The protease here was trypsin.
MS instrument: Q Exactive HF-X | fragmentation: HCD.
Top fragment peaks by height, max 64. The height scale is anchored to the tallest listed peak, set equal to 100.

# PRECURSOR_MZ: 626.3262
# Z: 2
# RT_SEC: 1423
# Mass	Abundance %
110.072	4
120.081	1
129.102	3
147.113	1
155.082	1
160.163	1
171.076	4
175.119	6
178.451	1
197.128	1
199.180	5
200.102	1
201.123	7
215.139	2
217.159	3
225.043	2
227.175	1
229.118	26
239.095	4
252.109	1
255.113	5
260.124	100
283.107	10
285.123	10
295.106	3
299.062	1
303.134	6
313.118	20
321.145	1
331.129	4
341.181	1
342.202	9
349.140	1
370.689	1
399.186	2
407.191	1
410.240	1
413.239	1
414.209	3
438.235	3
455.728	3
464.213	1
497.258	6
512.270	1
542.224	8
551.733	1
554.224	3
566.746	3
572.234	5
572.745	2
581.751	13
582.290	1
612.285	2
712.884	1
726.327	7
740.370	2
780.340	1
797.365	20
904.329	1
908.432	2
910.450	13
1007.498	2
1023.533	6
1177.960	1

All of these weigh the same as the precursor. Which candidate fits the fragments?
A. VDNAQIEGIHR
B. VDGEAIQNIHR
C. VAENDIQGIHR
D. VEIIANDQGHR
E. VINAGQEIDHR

D.

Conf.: 99%
Assignments: 229.12: b2, 797.37: y7, 910.45: y8, 342.20: b3, 726.33: y6, 201.12: a2, 1023.53: y9, 175.12: y1, 497.26: y4, 110.07: H immonium, 455.73: y8++, 399.19: y7++, 612.29: y5, 512.27: y9++, 780.34: y7-NH3